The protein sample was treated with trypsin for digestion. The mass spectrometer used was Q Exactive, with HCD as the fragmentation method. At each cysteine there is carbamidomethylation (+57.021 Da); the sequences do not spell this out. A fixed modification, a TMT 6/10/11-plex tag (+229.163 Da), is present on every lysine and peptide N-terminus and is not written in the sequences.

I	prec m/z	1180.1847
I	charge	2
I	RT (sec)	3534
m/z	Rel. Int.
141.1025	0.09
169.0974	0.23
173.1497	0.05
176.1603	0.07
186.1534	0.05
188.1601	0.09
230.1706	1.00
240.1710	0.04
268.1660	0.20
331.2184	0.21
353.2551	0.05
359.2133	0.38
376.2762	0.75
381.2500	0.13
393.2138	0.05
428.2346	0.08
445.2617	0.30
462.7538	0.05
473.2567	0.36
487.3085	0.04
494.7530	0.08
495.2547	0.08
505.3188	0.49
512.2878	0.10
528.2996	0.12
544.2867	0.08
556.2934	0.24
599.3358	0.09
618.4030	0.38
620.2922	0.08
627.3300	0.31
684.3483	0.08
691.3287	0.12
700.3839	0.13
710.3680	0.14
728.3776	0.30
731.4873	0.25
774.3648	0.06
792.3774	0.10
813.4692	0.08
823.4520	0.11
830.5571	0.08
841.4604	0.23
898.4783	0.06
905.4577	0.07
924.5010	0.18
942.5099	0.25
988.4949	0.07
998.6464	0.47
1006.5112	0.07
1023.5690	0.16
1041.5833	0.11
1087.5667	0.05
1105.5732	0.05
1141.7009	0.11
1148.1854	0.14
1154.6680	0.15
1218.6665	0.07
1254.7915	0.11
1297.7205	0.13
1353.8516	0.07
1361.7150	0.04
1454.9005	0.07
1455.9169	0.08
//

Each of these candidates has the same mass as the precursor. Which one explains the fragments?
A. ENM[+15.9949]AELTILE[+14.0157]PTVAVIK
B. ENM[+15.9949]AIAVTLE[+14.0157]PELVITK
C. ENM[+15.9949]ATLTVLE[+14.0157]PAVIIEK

C = ENM[+15.9949]ATLTVLE[+14.0157]PAVIIEK.

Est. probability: 0.90
Assignments: 376.28 y1; 505.32 y2; 618.40 y3; 731.49 y4; 830.56 y5; 998.65 y7; 1141.70 y8; 1254.79 y9; 1353.85 y10; 1454.90 y11; 359.21 b1; 473.26 b2; 620.29 b3; 691.33 b4; 792.38 b5; 905.46 b6; 1006.51 b7; 1105.57 b8; 1218.67 b9; 1361.72 b10; 487.31 y2-18; 556.29 b3-64; 627.33 b4-64; 728.38 b5-64; 774.36 b5-18; 841.46 b6-64; 942.51 b7-64; 988.49 b7-18; 1041.58 b8-64; 1087.57 b8-18; 1154.67 b9-64; 1297.72 b10-64; 331.22 a1; 445.26 a2; 1148.19 precursor-64(2+); 141.10 internal PA-28; 169.10 internal PA; 268.17 internal PAV; 381.25 internal PAVI; 230.17 tag ion